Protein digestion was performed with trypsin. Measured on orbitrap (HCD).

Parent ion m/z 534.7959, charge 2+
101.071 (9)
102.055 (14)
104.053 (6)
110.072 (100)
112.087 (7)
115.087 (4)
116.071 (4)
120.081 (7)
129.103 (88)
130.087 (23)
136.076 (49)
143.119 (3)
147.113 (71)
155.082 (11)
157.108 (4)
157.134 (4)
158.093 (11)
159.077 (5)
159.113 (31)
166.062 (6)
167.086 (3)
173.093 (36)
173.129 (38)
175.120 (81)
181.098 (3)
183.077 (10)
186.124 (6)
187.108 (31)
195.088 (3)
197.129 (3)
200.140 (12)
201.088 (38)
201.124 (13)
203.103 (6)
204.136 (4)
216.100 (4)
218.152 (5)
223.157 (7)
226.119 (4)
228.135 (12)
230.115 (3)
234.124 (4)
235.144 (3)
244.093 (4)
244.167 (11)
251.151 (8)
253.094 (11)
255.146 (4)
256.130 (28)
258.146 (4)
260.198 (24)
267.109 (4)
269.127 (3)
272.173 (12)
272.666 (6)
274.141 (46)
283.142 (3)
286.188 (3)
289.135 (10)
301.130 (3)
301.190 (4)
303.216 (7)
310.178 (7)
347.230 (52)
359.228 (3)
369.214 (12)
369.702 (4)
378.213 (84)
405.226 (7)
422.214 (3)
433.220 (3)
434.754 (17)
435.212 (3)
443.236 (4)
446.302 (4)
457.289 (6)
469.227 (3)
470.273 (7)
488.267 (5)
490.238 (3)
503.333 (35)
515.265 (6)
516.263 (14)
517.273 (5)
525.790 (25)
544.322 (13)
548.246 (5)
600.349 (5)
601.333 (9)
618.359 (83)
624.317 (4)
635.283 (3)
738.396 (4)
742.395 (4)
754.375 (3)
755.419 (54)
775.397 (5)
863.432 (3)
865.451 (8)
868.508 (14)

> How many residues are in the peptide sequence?
Peptide length = 9 residues.

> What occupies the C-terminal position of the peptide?
Arginine, symbol R.

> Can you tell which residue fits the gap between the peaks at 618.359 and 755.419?
Taking the difference yields 137.060, in agreement with histidine (H), residue mass 137.059.

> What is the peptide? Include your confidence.
EALHDSLKR
Assignment confidence: near certain, 99%

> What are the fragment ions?
a1 = 102.055; imm. H = 110.072; imm. R-17 = 112.087; y1-18 = 157.108; y1-17 = 158.093; a2 = 173.093; int. SL-28 = 173.129; y1 = 175.120; b2-18 = 183.077; b2 = 201.088; int. SL = 201.124; int. LH-28 = 223.157; b4^2 = 226.119; int. LH = 251.151; int. HD = 253.094; y2-17 = 286.188; y2 = 303.216; y6-17^2 = 369.702; y6^2 = 378.213; b4-18 = 433.220; y7^2 = 434.754; y8^2 = 470.273; y4 = 503.333; precursor-18^2 = 525.790; b5-18 = 548.246; y5-18 = 600.349; y5-17 = 601.333; y5 = 618.359; b6-18 = 635.283; y6-17 = 738.396; y6 = 755.419; y7 = 868.508

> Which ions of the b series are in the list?
b2 and b4.

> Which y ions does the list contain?
y1, y2, y4, y5, y6, y7 and y8.